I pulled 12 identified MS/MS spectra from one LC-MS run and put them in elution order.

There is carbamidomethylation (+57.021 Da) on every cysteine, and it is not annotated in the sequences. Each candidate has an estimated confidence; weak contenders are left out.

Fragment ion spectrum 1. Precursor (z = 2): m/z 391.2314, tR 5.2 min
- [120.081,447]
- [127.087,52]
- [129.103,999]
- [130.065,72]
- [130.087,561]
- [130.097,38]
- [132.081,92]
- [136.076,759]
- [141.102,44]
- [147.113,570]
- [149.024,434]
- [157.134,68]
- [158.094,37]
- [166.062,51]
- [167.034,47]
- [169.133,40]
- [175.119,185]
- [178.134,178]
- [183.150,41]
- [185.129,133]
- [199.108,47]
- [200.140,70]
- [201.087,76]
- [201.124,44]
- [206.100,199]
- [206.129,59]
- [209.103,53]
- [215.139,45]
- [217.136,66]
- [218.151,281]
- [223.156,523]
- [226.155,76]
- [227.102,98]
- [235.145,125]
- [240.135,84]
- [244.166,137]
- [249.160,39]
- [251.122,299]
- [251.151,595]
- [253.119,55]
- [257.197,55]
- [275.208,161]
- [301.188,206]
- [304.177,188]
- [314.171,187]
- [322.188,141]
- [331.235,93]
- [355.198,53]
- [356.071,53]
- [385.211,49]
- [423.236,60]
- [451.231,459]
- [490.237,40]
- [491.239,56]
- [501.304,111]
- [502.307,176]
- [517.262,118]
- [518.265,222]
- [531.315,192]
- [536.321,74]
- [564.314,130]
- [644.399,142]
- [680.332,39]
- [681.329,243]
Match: HAIELAK
Reliability: 99%
Competing matches: none in contention
Elemental formula: C35H60N10O10; Error: -1.5 ppm; Intensity explained: 37%; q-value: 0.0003; Neutral mass: 780.448 Da
Fragment ions: 129.10 (y1-H2O); 130.09 (y1-NH3); 147.11 (y1); 200.14 (y2-H2O); 201.12 (y2-NH3); 209.10 (b2); 218.15 (y2); 304.18 (b3-H2O); 314.17 (internal AIE); 322.19 (b3); 331.24 (y3); 423.24 (a4); 451.23 (b4); 536.32 (a5); 564.31 (b5); 644.40 (y6)

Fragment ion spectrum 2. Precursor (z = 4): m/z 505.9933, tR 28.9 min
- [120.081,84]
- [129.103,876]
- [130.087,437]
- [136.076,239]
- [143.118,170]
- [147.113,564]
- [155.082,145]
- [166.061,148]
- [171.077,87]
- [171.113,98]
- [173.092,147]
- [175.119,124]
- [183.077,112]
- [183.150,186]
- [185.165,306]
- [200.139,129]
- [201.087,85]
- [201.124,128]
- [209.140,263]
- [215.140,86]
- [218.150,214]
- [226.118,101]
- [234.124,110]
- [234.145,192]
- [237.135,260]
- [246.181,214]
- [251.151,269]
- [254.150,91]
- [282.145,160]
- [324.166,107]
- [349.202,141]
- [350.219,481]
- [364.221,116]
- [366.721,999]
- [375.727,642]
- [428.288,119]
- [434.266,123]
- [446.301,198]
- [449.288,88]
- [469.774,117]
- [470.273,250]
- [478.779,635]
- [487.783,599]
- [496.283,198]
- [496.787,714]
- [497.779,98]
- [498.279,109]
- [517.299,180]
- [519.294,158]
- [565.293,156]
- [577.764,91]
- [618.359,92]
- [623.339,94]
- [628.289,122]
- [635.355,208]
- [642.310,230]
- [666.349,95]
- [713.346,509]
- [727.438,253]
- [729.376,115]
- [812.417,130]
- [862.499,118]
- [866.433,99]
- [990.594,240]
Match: VIHVEGMTCQHCVSHVK
Reliability: 99%
Competing matches: none in contention
Elemental formula: C84H137N27O25S3; Error: -0.0 ppm; Intensity explained: 27%; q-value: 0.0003; Neutral mass: 2019.944 Da
Fragment ions: 129.10 (y1-H2O); 130.09 (y1-NH3); 147.11 (y1); 185.17 (a2); 246.18 (y2); 324.17 (internal VSH); 350.22 (b3); 449.29 (b4); 470.27 (y4); 577.76 (y9^2+); 628.29 (y10^2+); 635.36 (b6); 729.38 (y6); 866.43 (y7)

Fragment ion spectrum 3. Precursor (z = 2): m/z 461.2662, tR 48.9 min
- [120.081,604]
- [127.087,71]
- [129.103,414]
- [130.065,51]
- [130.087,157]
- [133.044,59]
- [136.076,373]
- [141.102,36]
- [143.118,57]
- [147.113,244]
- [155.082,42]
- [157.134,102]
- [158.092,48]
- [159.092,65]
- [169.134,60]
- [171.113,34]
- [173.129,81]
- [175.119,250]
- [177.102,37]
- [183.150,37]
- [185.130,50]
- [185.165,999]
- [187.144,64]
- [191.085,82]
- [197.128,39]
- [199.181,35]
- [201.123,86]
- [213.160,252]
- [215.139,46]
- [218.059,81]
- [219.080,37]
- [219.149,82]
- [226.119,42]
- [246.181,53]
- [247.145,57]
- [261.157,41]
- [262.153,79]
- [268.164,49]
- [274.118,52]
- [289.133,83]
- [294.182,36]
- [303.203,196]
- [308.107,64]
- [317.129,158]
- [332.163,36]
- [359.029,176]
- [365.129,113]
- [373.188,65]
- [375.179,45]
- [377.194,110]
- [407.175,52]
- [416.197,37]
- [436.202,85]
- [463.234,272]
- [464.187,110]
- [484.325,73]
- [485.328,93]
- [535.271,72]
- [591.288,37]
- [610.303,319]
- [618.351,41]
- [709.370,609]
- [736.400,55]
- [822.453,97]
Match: VIVFCGVK
Reliability: 99%
Competing matches: none in contention
Elemental formula: C43H72N10O10S; Error: +2.7 ppm; Intensity explained: 60%; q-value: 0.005; Neutral mass: 920.518 Da
Fragment ions: 120.08 (imm(F)); 129.10 (y1-H2O); 130.09 (y1-NH3); 133.04 (imm(C(cam))); 147.11 (y1); 185.17 (a2); 213.16 (b2); 218.06 (internal CG); 219.15 (internal VF-CO); 246.18 (y2); 247.15 (internal VF); 303.20 (y3); 308.11 (internal FC); 317.13 (internal CGV); 365.13 (internal FCG); 407.18 (internal VFC); 463.23 (y4); 610.30 (y5); 709.37 (y6); 822.45 (y7)

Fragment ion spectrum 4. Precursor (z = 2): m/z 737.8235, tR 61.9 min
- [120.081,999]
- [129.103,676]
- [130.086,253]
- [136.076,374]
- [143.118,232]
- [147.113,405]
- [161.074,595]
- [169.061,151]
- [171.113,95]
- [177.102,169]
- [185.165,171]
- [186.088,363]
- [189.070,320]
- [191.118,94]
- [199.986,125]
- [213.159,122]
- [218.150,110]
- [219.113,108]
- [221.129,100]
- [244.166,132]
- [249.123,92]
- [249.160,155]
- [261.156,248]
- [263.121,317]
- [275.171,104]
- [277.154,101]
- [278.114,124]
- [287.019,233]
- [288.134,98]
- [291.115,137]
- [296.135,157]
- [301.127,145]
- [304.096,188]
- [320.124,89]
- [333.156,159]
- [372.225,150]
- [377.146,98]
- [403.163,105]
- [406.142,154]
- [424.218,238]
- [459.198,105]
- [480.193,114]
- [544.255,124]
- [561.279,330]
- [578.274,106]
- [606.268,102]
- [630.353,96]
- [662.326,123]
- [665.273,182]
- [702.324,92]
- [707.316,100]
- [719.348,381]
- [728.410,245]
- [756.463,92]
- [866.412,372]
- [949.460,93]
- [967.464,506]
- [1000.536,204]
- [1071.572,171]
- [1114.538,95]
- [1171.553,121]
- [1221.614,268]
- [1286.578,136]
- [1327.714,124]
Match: GMDGFTFGTHYNK
Reliability: 99%
Competing matches: none in contention
Elemental formula: C66H91N17O20S; Error: -1.5 ppm; Intensity explained: 58%; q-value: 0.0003; Neutral mass: 1473.632 Da
Fragment ions: 120.08 (imm(F)); 129.10 (y1-H2O); 130.09 (y1-NH3); 136.08 (imm(Y)); 147.11 (y1); 161.07 (a2); 189.07 (b2); 221.13 (internal FT-CO); 249.12 (internal FT); 261.16 (y2); 278.11 (internal YN); 296.14 (internal GTH); 301.13 (internal HY); 304.10 (b3); 320.12 (internal DGF); 424.22 (y3); 459.20 (internal GTHY); 544.26 (y4-NH3); 561.28 (y4); 662.33 (y5); 702.32 (y6-NH3); 719.35 (y6); 866.41 (y7); 949.46 (y8-H2O); 967.46 (y8); 1114.54 (y9); 1171.55 (y10); 1286.58 (y11)

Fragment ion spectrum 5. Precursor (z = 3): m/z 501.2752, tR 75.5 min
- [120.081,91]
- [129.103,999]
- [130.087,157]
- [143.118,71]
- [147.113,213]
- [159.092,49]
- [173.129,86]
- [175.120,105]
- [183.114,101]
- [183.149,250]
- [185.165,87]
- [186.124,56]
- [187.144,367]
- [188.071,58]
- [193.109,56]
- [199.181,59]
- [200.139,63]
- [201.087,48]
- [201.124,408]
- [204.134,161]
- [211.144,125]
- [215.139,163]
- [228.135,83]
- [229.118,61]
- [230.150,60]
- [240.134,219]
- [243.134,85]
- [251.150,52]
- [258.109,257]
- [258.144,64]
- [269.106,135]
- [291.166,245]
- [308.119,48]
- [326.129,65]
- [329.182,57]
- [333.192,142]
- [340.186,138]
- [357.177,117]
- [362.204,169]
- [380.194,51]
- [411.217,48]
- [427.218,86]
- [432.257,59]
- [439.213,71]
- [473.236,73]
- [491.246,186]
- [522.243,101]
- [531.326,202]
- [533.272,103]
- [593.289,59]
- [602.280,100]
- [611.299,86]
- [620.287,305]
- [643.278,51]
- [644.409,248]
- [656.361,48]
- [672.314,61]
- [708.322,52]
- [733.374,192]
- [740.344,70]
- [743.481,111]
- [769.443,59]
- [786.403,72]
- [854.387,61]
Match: TKPIESLLEEASGK
Reliability: 99%
Competing matches: none in contention
Elemental formula: C65H112N16O24; Error: +0.2 ppm; Intensity explained: 39%; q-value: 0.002; Neutral mass: 1500.804 Da
Fragment ions: 129.10 (y1-H2O); 130.09 (y1-NH3); 147.11 (y1); 186.12 (y2-H2O); 204.13 (y2); 230.15 (b2); 291.17 (y3); 340.19 (internal PIE); 362.20 (y4); 427.22 (internal PIES); 473.24 (y5-H2O); 491.25 (y5); 602.28 (y6-H2O); 620.29 (y6); 656.36 (b6); 733.37 (y7); 769.44 (b7)

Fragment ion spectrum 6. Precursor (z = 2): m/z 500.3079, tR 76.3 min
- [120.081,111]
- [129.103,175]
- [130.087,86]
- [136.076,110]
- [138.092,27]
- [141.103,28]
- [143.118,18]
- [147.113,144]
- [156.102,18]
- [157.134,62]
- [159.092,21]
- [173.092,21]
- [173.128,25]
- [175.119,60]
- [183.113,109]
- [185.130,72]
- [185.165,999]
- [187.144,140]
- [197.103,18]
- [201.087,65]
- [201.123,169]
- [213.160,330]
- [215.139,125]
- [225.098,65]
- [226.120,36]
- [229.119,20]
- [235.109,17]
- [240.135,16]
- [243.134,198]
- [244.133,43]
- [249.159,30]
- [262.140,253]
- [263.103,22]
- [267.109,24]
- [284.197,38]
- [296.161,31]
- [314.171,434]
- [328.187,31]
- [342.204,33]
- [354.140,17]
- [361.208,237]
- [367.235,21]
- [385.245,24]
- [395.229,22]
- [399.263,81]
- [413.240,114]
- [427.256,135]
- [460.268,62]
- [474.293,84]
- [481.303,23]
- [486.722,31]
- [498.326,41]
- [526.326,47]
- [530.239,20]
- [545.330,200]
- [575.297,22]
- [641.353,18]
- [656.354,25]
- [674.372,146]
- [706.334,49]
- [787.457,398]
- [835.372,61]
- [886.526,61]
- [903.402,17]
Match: LVLEALVDK
Reliability: 99%
Competing matches: none in contention
Elemental formula: C46H82N10O14; Error: +0.0 ppm; Intensity explained: 75%; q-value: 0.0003; Neutral mass: 998.601 Da
Fragment ions: 129.10 (y1-H2O); 130.09 (y1-NH3); 147.11 (y1); 157.13 (internal AL-CO); 173.09 (internal EA-CO); 185.13 (internal AL); 185.17 (a2); 201.09 (internal EA); 213.16 (b2); 215.14 (internal LE-CO); 243.13 (internal LE); 244.13 (y2-H2O); 262.14 (y2); 284.20 (internal ALV); 296.16 (internal LEA-H2O); 314.17 (internal LEA); 328.19 (internal LVD); 342.20 (internal VLE); 361.21 (y3); 413.24 (internal VLEA); 427.26 (internal LEAL); 474.29 (y4); 498.33 (a5); 526.33 (b5); 545.33 (y5); 674.37 (y6); 787.46 (y7); 886.53 (y8)

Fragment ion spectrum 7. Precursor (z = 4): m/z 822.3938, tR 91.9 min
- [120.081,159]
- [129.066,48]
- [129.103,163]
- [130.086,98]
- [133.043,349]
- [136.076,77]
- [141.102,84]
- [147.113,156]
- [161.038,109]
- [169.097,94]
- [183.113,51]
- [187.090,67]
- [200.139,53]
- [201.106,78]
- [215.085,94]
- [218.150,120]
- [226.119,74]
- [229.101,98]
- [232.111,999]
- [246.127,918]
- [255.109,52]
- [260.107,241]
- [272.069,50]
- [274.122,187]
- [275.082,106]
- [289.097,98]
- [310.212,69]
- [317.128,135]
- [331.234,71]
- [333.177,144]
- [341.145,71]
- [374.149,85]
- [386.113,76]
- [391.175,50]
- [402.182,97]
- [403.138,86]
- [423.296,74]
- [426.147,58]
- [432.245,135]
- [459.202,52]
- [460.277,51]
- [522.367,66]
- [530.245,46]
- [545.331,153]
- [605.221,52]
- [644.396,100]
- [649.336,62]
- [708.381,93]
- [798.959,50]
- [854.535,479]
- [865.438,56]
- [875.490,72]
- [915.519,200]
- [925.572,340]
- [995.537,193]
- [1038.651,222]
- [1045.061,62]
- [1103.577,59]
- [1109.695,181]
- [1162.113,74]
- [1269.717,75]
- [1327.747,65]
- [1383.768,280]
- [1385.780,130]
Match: CIQCNQCSFVCPHAAIRPVLTNAEELAK
Reliability: 90%
Competing matches: none in contention
Elemental formula: C138H224N42O43S4; Error: -1.7 ppm; Intensity explained: 35%; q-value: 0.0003; Neutral mass: 3285.546 Da
Fragment ions: 120.08 (imm(F)); 129.10 (y1-H2O); 130.09 (y1-NH3); 133.04 (a1); 147.11 (y1); 200.14 (y2-H2O); 218.15 (y2); 246.13 (a2); 274.12 (b2); 310.21 (internal PVL); 331.23 (y3); 402.18 (b3); 403.14 (internal QCN); 460.28 (y4); 915.52 (y17^2+); 995.54 (y18^2+); 1045.06 (y19^2+); 1162.11 (y21^2+)

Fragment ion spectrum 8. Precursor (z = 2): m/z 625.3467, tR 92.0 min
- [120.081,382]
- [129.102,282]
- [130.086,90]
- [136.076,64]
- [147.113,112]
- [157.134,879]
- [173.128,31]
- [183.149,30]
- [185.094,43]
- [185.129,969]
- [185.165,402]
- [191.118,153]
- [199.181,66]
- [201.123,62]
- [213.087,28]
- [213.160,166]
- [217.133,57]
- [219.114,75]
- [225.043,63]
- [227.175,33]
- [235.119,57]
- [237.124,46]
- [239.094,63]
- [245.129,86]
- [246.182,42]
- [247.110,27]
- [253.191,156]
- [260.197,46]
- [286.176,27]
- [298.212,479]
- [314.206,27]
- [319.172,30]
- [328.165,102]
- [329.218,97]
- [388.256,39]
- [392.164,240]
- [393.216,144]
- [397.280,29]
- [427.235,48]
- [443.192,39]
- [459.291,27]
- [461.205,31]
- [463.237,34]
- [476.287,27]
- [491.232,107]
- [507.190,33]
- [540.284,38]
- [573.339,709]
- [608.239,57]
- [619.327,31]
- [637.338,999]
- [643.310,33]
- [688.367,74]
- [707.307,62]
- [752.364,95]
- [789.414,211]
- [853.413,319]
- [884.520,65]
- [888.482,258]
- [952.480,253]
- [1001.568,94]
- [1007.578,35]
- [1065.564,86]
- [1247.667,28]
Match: ALIVTDPFM[+15.9949]VK
Reliability: 99%
Competing matches: none in contention
Elemental formula: C58H96N12O16S; Error: +0.0 ppm; Intensity explained: 85%; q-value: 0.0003; Neutral mass: 1248.679 Da
Fragment ions: 120.08 (imm(F)); 129.10 (y1-H2O); 130.09 (y1-NH3); 147.11 (y1); 157.13 (a2); 173.13 (internal VT-CO); 185.09 (internal DP-CO); 185.13 (b2); 185.17 (internal IV-CO); 199.18 (internal LI-CO); 201.12 (internal VT); 213.09 (internal DP); 213.16 (internal IV); 217.13 (internal PF-CO); 227.18 (internal LI); 245.13 (internal PF); 246.18 (y2); 247.11 (internal M[+15.9949]V); 298.21 (b3); 314.21 (internal IVT); 319.17 (y5^2+); 329.22 (y3-CH4SO); 392.16 (internal PFM[+15.9949]); 393.22 (y3); 397.28 (b4); 461.21 (internal TDPF); 476.29 (y4-CH4SO); 491.23 (internal PFM[+15.9949]V); 507.19 (internal DPFM[+15.9949]); 540.28 (y4); 573.34 (y5-CH4SO); 637.34 (y5); 688.37 (y6-CH4SO); 752.36 (y6); 789.41 (y7-CH4SO); 853.41 (y7); 888.48 (y8-CH4SO); 952.48 (y8); 1001.57 (y9-CH4SO); 1065.56 (y9)

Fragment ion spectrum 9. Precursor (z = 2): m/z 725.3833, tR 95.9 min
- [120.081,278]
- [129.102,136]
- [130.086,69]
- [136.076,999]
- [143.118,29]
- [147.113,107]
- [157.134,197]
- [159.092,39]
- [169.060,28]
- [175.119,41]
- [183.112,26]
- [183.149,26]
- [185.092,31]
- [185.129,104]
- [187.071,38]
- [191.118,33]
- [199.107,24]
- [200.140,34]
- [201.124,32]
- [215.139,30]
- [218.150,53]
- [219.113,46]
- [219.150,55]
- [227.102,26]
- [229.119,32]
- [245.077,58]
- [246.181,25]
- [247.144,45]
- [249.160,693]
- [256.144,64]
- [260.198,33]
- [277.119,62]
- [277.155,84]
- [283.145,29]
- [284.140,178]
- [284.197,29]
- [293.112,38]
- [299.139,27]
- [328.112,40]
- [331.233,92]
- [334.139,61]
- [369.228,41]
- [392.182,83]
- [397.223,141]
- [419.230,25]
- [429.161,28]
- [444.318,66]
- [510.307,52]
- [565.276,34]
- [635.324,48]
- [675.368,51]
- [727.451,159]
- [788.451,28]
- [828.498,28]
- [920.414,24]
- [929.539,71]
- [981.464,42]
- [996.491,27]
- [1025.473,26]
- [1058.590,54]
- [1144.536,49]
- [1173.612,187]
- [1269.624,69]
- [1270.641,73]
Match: YIDETTPWILAK
Reliability: 99%
Competing matches: none in contention
Elemental formula: C69H104N14O20; Error: -2.1 ppm; Intensity explained: 70%; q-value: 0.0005; Neutral mass: 1448.752 Da
Fragment ions: 129.10 (y1-H2O); 130.09 (y1-NH3); 136.08 (imm(Y)); 147.11 (y1); 157.13 (internal LA-CO); 159.09 (imm(W)); 185.13 (internal LA); 199.11 (internal TP); 200.14 (y2-H2O); 201.12 (y2-NH3); 218.15 (y2); 229.12 (internal ID); 245.08 (internal DE); 249.16 (a2); 256.14 (internal PW-CO); 277.16 (b2); 284.14 (internal PW); 331.23 (y3); 392.18 (b3); 397.22 (internal PWI); 444.32 (y4); 510.31 (internal PWIL); 727.45 (y6); 828.50 (y7); 929.54 (y8); 1058.59 (y9); 1173.61 (y10)

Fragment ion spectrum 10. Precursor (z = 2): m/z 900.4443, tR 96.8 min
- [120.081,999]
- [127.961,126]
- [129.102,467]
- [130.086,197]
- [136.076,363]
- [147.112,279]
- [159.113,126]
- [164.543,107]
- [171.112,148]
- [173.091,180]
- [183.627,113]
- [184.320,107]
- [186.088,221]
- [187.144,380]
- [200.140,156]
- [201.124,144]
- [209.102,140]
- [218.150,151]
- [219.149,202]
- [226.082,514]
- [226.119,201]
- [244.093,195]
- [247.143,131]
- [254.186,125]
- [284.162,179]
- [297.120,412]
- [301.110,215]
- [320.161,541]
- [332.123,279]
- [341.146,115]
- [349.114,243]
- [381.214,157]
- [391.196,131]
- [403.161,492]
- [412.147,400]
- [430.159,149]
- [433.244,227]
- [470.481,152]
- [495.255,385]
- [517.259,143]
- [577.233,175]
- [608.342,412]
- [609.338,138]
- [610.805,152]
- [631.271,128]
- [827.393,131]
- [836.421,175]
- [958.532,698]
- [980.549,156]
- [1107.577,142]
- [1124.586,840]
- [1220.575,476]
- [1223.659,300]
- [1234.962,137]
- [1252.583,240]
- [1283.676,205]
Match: ENADFVGSTSAIINYAK
Reliability: 99%
Competing matches: none in contention
Elemental formula: C79H122N20O28; Error: +0.2 ppm; Intensity explained: 54%; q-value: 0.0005; Neutral mass: 1798.874 Da
Fragment ions: 120.08 (imm(F)); 129.10 (y1-H2O); 130.09 (y1-NH3); 136.08 (imm(Y)); 147.11 (y1); 186.09 (internal NA); 200.14 (y2-H2O); 201.12 (y2-NH3); 218.15 (y2); 219.15 (internal FV-CO); 226.08 (b2-H2O); 244.09 (b2); 247.14 (internal FV); 297.12 (b3-H2O); 381.21 (y3); 391.20 (internal INY); 412.15 (b4-H2O); 430.16 (b4); 495.26 (y4); 577.23 (b5); 608.34 (y5); 827.39 (y16-NH3^2+); 980.55 (y9); 1107.58 (y11-NH3); 1124.59 (y11); 1223.66 (y12)

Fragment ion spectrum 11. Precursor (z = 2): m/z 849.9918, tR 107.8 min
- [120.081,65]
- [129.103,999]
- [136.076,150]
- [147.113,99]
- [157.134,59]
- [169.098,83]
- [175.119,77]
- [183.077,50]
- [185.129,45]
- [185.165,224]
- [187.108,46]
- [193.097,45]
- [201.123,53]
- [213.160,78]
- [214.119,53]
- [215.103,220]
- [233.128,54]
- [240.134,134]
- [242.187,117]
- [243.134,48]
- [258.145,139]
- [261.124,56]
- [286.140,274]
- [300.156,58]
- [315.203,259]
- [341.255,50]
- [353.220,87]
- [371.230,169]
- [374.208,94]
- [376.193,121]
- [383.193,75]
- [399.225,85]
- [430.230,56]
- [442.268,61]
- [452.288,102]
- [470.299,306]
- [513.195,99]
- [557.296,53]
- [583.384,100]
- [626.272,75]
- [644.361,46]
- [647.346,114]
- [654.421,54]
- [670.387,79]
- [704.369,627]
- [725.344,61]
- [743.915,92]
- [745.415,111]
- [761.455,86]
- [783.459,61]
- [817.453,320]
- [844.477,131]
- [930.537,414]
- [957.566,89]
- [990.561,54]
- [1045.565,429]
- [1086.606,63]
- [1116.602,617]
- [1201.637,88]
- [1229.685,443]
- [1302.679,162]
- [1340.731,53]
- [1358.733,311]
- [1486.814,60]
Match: VLKELADLLGGTIGGSR
Reliability: 99%
Competing matches: none in contention
Elemental formula: C74H131N21O24; Error: +0.9 ppm; Intensity explained: 58%; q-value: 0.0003; Neutral mass: 1697.969 Da
Fragment ions: 157.13 (internal LA-CO); 175.12 (y1); 185.13 (internal LA); 185.17 (a2); 213.16 (b2); 240.13 (internal KE-H2O); 242.19 (internal LK); 243.13 (internal EL); 258.15 (internal KE); 300.16 (internal LAD); 341.26 (b3); 353.22 (internal LKE-H2O); 371.23 (internal LKE); 376.19 (y4); 399.23 (internal DLLG); 442.27 (internal KELA); 452.29 (b4-H2O); 470.30 (b4); 583.38 (b5); 647.35 (y7); 654.42 (b6); 704.37 (y8); 743.92 (y15^2+); 817.45 (y9); 930.54 (y10); 1045.57 (y11); 1116.60 (y12); 1229.69 (y13); 1358.73 (y14); 1486.81 (y15)

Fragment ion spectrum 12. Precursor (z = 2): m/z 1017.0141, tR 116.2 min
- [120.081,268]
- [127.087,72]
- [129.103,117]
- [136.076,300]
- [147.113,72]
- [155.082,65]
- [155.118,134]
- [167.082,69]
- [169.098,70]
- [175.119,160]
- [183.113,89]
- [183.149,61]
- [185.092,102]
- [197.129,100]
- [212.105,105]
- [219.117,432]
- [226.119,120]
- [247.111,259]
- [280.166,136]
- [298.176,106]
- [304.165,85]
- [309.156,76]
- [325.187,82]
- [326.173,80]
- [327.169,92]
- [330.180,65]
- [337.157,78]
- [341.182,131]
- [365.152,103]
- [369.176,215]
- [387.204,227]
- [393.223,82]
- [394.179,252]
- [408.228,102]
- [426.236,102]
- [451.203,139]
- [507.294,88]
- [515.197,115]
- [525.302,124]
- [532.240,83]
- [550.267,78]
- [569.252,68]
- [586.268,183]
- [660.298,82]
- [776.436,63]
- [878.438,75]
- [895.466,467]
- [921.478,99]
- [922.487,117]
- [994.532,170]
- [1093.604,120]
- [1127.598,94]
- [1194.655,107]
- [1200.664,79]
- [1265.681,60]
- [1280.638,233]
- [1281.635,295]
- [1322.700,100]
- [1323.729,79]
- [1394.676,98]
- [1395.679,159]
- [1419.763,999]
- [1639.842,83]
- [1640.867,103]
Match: M[+15.9949]VFGYPGATVVPIYEAFR
Reliability: 99%
Competing matches: none in contention
Elemental formula: C97H141N21O25S; Error: +0.4 ppm; Intensity explained: 58%; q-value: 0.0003; Neutral mass: 2032.014 Da
Fragment ions: 120.08 (imm(F)); 127.09 (internal PG-CO); 136.08 (imm(Y)); 155.08 (internal PG); 175.12 (y1); 183.11 (b2-CH4SO); 197.13 (internal VP); 219.12 (a2); 226.12 (internal PGA); 247.11 (b2); 304.17 (internal VFG); 327.17 (internal PGAT); 330.18 (b3-CH4SO); 387.20 (b4-CH4SO); 393.22 (y3); 394.18 (b3); 426.24 (internal PGATV); 451.20 (b4); 525.30 (internal PGATVV); 550.27 (b5-CH4SO); 878.44 (y7-NH3); 895.47 (y7); 994.53 (y8); 1093.60 (y9); 1194.66 (y10); 1265.68 (y11); 1322.70 (y12); 1419.76 (y13); 1639.84 (y15)

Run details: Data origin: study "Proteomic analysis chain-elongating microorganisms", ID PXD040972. A chain-elongating enrichment culture dominated by Clostridium kluyveri was grown in batch bioreactors with ethanol as the only substrate (or with added acetate or butyrate) to test whether the catabolic stoichiometry shifts, for example to direct ethanol-to-hexanoate conversion. Whole-cell shotgun proteomics compared biomass from the inoculum with samples taken at the start of later metabolic phases of the ethanol-only batch, each injected in technical replicate. The digestion used trypsin. The mass spectrometer used was Q Exactive, with HCD as the fragmentation method.